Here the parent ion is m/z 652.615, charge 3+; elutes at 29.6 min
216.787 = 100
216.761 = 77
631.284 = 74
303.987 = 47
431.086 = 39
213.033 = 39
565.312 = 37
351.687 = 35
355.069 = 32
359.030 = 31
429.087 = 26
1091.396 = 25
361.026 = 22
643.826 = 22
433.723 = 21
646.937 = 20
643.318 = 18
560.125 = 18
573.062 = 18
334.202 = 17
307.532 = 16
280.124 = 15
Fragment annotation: 565.312 -> y5, 351.687 -> y6(2+), 1091.396 -> b9, 631.284 -> p-CH4SO(3+), 646.937 -> p-NH3(3+)
Likeliest peptide: RENEM[+15.9949]DGQDYHFVGSR
Posterior probability: 60%
Could also be: something unlisted [40%]

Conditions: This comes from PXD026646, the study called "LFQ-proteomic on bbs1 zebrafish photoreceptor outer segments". The sample comes from Danio rerio. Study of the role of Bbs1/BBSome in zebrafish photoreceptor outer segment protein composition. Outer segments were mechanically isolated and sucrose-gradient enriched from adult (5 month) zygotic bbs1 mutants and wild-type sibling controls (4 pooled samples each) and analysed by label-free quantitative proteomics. Outer segments isolated from dissected retinae, sucrose gradient enrichment, iST kit digestion (trypsin), iRT spike-in; nanoLC C18 (M-Class) on Q Exactive HF-X, DDA top20 HCD, label-free quantification. Sample details: material: photoreceptor outer segments (retina); genotype: bbs1 knockout; time: adult, 5 months; extract: sucrose gradient enriched outer segments. The peptides come from proteins digested with trypsin. Peptides were fragmented with HCD.